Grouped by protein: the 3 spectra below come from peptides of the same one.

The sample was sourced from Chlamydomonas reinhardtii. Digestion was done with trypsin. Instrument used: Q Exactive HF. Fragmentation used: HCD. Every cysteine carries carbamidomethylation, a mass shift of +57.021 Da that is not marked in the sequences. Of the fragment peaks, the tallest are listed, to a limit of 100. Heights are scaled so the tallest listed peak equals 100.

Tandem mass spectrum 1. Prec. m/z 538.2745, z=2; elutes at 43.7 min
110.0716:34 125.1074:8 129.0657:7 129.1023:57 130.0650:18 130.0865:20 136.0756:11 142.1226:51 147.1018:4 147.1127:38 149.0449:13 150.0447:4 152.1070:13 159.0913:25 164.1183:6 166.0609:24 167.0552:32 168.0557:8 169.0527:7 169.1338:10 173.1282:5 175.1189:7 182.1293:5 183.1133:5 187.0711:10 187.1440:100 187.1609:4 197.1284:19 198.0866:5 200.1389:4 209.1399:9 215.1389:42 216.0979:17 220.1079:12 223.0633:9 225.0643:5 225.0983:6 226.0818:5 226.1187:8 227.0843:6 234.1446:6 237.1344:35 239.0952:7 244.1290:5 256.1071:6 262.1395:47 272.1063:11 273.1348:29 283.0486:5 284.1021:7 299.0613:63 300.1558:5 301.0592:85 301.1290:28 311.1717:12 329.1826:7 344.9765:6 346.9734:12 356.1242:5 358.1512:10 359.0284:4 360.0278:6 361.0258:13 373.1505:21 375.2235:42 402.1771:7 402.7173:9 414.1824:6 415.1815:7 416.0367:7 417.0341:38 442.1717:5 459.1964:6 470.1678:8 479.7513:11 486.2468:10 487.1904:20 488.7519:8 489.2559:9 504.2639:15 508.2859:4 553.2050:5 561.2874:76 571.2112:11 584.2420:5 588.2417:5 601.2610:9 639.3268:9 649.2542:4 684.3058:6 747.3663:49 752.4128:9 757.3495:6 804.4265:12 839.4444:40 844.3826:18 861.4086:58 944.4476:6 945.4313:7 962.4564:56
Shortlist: {"ITNWGEIDK": "secure"}
Ion assignments:
* 129.1023 = y1-H2O
* 130.0865 = y1-NH3
* 147.1127 = y1
* 159.0913 = imm(W)
* 187.1440 = a2
* 197.1284 = b2-H2O
* 215.1389 = b2
* 244.1290 = y2-H2O
* 262.1395 = y2
* 300.1558 = internal GEI
* 311.1717 = b3-H2O
* 329.1826 = b3
* 358.1512 = internal NWG
* 373.1505 = internal WGE
* 375.2235 = y3
* 402.1771 = internal TNW
* 415.1815 = internal GEID
* 459.1964 = internal TNWG
* 487.1904 = internal NWGE
* 504.2639 = y4
* 561.2874 = y5
* 747.3663 = y6
* 844.3826 = y7-NH3
* 861.4086 = y7
* 944.4476 = y8-H2O
* 945.4313 = y8-NH3
* 962.4564 = y8

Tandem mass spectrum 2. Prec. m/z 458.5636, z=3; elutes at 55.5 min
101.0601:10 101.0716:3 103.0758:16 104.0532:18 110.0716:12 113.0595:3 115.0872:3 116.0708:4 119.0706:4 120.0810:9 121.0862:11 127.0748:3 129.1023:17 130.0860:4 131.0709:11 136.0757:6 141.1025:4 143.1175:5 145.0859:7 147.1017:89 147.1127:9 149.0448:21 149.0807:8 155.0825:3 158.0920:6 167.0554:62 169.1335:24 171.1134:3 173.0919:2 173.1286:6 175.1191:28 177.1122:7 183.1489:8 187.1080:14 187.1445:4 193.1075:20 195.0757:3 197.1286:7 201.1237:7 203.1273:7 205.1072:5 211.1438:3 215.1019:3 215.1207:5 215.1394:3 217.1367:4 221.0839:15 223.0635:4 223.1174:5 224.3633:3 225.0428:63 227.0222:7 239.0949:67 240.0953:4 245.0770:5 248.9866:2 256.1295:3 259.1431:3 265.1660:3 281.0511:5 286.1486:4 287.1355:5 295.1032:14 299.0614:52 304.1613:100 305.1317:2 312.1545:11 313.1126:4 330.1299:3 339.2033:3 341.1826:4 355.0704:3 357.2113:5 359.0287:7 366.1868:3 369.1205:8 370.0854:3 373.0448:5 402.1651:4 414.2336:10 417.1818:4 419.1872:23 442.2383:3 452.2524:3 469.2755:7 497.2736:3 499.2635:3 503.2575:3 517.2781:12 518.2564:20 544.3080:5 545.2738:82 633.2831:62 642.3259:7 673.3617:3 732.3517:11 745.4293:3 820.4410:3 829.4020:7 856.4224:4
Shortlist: {"KLDGMPVDVDER": "secure"}
Ion assignments:
* 104.0532 = imm(M)
* 158.0920 = y1-NH3
* 175.1191 = y1
* 286.1486 = y2-H2O
* 287.1355 = y2-NH3
* 304.1613 = y2
* 312.1545 = internal PVD
* 330.1299 = internal DVD
* 339.2033 = b3-H2O
* 357.2113 = b3
* 402.1651 = y3-NH3
* 414.2336 = b4
* 417.1818 = internal LDGM
* 419.1872 = y3
* 517.2781 = a5
* 518.2564 = y4
* 545.2738 = b5
* 633.2831 = y5
* 642.3259 = b6
* 732.3517 = y6
* 829.4020 = y7
* 856.4224 = b8

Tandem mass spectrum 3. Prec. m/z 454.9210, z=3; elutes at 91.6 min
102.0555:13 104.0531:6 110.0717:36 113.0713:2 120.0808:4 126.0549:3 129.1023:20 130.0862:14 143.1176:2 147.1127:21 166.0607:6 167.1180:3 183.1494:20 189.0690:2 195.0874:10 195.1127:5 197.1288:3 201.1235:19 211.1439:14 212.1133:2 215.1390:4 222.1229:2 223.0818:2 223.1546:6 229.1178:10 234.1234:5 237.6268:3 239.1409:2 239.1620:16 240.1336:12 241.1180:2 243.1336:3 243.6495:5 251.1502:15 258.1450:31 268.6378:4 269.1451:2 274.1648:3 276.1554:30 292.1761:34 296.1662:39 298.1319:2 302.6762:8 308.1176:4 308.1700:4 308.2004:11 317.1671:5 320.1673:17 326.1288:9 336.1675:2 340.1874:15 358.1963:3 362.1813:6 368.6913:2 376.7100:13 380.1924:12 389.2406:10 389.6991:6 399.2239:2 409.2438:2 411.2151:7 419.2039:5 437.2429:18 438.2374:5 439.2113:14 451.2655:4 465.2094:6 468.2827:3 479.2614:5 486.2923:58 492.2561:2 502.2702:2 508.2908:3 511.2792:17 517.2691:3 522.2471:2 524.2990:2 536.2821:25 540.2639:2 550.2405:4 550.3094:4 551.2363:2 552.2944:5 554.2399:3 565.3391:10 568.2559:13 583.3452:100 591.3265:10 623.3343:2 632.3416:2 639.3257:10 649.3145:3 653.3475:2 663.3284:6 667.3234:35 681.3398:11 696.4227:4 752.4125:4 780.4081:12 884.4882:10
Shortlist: {"VELHGMIPPIEK": "secure"}
Ion assignments:
* 102.0555 = imm(E)
* 104.0531 = imm(M)
* 110.0717 = imm(H)
* 129.1023 = y1-H2O
* 130.0862 = y1-NH3
* 147.1127 = y1
* 167.1180 = internal PP-CO
* 183.1494 = internal IP-CO
* 189.0690 = internal GM
* 195.0874 = internal HG
* 195.1127 = internal PP
* 201.1235 = a2
* 211.1439 = internal IP
* 215.1390 = internal EL-CO
* 223.1546 = internal LH-CO
* 229.1178 = b2
* 240.1336 = b4²⁺
* 243.1336 = internal EL
* 243.6495 = y4²⁺
* 251.1502 = internal LH
* 258.1450 = y2-H2O
* 276.1554 = y2
* 292.1761 = y5²⁺
* 308.1700 = internal LHG
* 326.1288 = internal HGM
* 340.1874 = internal PIE
* 362.1813 = internal ELH-H2O
* 380.1924 = internal ELH
* 389.2406 = y3
* 437.2429 = internal PPIE
* 439.2113 = internal LHGM
* 451.2655 = a4
* 468.2827 = y4-H2O
* 479.2614 = b4
* 486.2923 = y4
* 502.2702 = y9-H2O²⁺
* 508.2908 = a5
* 511.2792 = y9²⁺
* 536.2821 = b5
* 565.3391 = y5-H2O
* 583.3452 = y5
* 623.3343 = y11-H2O²⁺
* 632.3416 = y11²⁺
* 639.3257 = a6
* 649.3145 = b6-H2O
* 667.3234 = b6
* 696.4227 = y6
* 752.4125 = a7
* 780.4081 = b7
* 884.4882 = y8

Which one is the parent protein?
Dynein axonemal light chain 1 (LC1, Q9XHH2).

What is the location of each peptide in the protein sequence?
VELHGMIPPIEK (28-39), ITNWGEIDK (127-135), KLDGMPVDVDER (178-189).

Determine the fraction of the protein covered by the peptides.
Of the 198 residues in the protein, the peptides cover 33, or 17%.